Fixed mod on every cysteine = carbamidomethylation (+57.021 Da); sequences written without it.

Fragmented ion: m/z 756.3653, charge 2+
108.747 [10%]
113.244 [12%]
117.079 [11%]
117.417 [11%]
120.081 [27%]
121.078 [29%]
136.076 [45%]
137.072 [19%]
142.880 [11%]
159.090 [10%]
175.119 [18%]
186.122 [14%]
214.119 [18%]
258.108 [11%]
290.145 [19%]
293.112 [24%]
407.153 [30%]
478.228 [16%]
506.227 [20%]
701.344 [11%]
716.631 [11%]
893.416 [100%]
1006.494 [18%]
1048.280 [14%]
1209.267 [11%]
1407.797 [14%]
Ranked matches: {"YENVIPFFPDDR": "99%"}
Calculated monoisotopic mass: 1510.7092 Da | Share of listed intensity explained: 65% | Bonds covered: 6 of 11 | Species: Physcomitrium patens | Precursor neutral mass: 1510.716 Da | Order not fixed by the main ion series: Y1-E2, P6-D10
Peak assignments: y1 at 175.12 | y2 at 290.15 | y7 at 893.42 | y8 at 1006.49 | b2 at 293.11 | b3 at 407.15 | b4 at 506.23 | a4 at 478.23 | int. NV-CO at 186.12 | int. NV at 214.12 | immonium F at 120.08 | immonium Y at 136.08

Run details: This one is from Physcomitrium patens. Sample conditions: material: protonema; treatment: low light; mixed genotypes: wild type background (plastid roGFP2 sensor line) and gr1 knockout. Proteolysis was carried out with trypsin. Mass spectrometer: Q Exactive. Fragmentation method: HCD.